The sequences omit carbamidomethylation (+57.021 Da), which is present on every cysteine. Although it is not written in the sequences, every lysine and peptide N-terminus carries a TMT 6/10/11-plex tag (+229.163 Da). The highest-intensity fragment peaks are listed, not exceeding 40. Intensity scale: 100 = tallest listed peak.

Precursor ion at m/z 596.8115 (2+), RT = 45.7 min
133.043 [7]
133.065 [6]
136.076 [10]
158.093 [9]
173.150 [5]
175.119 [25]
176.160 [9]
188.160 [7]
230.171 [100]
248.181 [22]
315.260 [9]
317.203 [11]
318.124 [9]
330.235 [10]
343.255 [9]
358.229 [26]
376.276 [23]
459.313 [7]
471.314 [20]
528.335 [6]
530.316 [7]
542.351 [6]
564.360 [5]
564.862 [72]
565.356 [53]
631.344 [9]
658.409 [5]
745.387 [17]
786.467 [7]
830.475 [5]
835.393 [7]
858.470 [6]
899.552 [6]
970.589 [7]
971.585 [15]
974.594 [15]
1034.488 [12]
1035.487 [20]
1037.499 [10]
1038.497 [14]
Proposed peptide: QLCNLCR (high)
PTMs: only the fixed ones
Matched intensity: 40%
Backbone bonds with an ion: 6 of 6
Protein: Metaxin (Mtx3, D3YTP3)
Order taken from the database: none
Fragment assignments:
intact tag	230.171
b1	358.229
y1	175.119
b2	471.314
b4	745.387
a1	330.235
b3	631.344
y1-NH3	158.093
y2-NH3	318.124
imm(C(cam))	133.043
y6	835.393
b5	858.470
a5	830.475

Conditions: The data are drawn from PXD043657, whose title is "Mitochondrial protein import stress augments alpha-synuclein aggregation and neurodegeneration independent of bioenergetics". The sample derives from Mus musculus. Sample details: material: spinal cord, Triton X-100 insoluble fraction; extract: 0.5% Triton X-100 insoluble fraction. Enzyme used for proteolysis: trypsin. Measurements were performed with Orbitrap Fusion Lumos as the instrument.